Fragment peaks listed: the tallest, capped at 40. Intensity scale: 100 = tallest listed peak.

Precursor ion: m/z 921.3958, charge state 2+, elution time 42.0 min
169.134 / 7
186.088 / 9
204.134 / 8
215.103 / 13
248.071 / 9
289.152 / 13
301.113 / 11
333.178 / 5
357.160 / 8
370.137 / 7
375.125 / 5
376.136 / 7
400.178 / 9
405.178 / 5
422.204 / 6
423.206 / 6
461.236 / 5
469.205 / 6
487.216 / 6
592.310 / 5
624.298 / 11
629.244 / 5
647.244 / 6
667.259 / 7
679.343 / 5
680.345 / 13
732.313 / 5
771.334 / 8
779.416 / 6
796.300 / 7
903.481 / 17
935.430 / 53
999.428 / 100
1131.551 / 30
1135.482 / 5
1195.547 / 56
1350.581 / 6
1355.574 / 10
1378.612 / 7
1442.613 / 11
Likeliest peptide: VDGQSC[+57.0215]PVPMM[+15.9949]YQEGK (high); or VDGQSC[+57.0215]PVPM[+15.9949]MYQEGK (very low)
The site of the modification is ambiguous.
Modified residues: carbamidomethylation on C6 and oxidation on M11
Formula: C76H120N20O27S3
Theoretical neutral mass: 1840.7794 Da
Error: -1.3 ppm
Matched intensity: 78%
Bond coverage: 10 of 15
From protein: Antithrombin-III (Serpinc1, P32261)
Precursor neutral mass: 1840.777 Da
Ion assignments for the first candidate: {"186.088": "int(GQ)", "204.134": "y2", "215.103": "b2", "248.071": "int(SC[+57.0215])", "301.113": "int(DGQ)", "333.178": "y3", "357.160": "int(C[+57.0215]PV)", "376.136": "int(PMM[+15.9949])", "400.178": "b4", "461.236": "y4", "469.205": "b5-H2O", "487.216": "b5", "624.298": "y5", "647.244": "b6", "667.259": "int(PMM[+15.9949]YQ)", "771.334": "y6", "796.300": "int(PMM[+15.9949]YQE)", "935.430": "y8-CH4SO", "999.428": "y8", "1131.551": "y10-CH4SO", "1195.547": "y10", "1355.574": "y11", "1378.612": "y12-CH4SO", "1442.613": "y12"}

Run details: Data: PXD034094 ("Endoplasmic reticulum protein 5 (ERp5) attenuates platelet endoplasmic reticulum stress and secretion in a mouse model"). organism=Mus musculus. Proteins were digested with trypsin. Instrument: Q Exactive HF, HCD.